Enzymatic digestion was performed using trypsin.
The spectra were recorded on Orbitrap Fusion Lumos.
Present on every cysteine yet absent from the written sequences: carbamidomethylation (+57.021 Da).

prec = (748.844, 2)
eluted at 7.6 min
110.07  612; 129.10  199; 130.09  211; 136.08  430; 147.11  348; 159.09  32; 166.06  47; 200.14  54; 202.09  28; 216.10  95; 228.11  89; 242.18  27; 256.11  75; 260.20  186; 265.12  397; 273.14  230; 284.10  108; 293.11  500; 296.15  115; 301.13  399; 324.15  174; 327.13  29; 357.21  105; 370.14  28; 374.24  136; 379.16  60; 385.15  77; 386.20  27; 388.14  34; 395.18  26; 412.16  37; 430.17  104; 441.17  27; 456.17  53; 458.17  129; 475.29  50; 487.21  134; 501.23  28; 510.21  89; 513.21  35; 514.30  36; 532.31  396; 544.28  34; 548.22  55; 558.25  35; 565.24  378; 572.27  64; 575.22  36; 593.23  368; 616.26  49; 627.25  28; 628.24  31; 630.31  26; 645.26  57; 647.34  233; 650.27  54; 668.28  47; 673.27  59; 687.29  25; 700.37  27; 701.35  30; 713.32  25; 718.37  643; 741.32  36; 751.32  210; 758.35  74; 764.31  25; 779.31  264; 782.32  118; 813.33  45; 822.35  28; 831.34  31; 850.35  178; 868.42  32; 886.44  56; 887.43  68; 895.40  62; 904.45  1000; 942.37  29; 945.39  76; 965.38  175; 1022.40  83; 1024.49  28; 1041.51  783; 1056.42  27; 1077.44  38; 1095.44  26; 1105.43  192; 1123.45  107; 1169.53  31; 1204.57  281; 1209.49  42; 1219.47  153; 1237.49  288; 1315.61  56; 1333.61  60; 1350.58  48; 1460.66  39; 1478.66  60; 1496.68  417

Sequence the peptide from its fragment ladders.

For the precursor at m/z 748.844 in charge state 2+, the neutral mass is 1495.673 Da.

y ladder from the C-terminus, baseline water + proton = 19.018:
y1 147.11: +128.09 = K
y2 260.20: +113.09 = L/I
y3 374.24: +114.04 = N
y4 475.29: +101.05 = T
y5 532.31: +57.02 = G
y6 647.34: +115.03 = D
y7 718.37: +71.03 = A
y8 904.45: +186.08 = W
y9 1041.51: +137.06 = H
y10 1204.57: +163.06 = Y
y11 1333.61: +129.04 = E
From the last y ion up to MH+: 163.07 = Y

b series, read from the N-terminus, beginning at a proton (1.007):
b2 293.11: +292.10 = a gap that could be E + Y
b3 456.17: +163.06 = Y
b4 593.23: +137.06 = H
b5 779.31: +186.08 = W
b6 850.35: +71.04 = A
b7 965.38: +115.03 = D
b8 1022.40: +57.02 = G
b9 1123.45: +101.05 = T
b10 1237.49: +114.04 = N
b11 1350.58: +113.09 = L/I
Step from the final b ion to the whole peptide (MH+ - H2O): 128.09 = K

For the matched peptide, YEYHWADGTNIK, the calculated mass is 1495.673 Da. Telling L from I takes more than these masses.

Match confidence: almost certain
Ions assigned: 147.11 [y1] | 260.20 [y2] | 374.24 [y3] | 475.29 [y4] | 532.31 [y5] | 647.34 [y6] | 718.37 [y7] | 904.45 [y8] | 1041.51 [y9] | 1204.57 [y10] | 1333.61 [y11] | 293.11 [b2] | 456.17 [b3] | 593.23 [b4] | 779.31 [b5] | 850.35 [b6] | 965.38 [b7] | 1022.40 [b8] | 1123.45 [b9] | 1237.49 [b10] | 1350.58 [b11] | 129.10 [y1-H2O] | 130.09 [y1-NH3] | 242.18 [y2-H2O] | 357.21 [y3-NH3] | 514.30 [y5-H2O] | 630.31 [y6-NH3] | 700.37 [y7-H2O] | 701.35 [y7-NH3] | 886.44 [y8-H2O] | 887.43 [y8-NH3] | 1024.49 [y9-NH3] | 1315.61 [y11-H2O] | 575.22 [b4-H2O] | 1105.43 [b9-H2O] | 1219.47 [b10-H2O] | 265.12 [a2] | 565.24 [a4] | 751.32 [a5] | 822.35 [a6] | 1209.49 [a10] | 1496.68 [precursor] | 216.10 [TN internal] | 273.14 [YH-CO internal] | 296.15 [HW-CO internal] | 301.13 [YH internal] | 324.15 [HW internal] | 386.20 [GTNI internal] | 388.14 [DGTN internal] | 395.18 [HWA internal] | 412.16 [EYH-H2O internal] | 430.17 [EYH internal] | 487.21 [YHW internal] | 510.21 [HWAD internal] | 558.25 [YHWA internal] | 616.26 [EYHW internal] | 110.07 [immonium H] | 136.08 [immonium Y] | 159.09 [immonium W]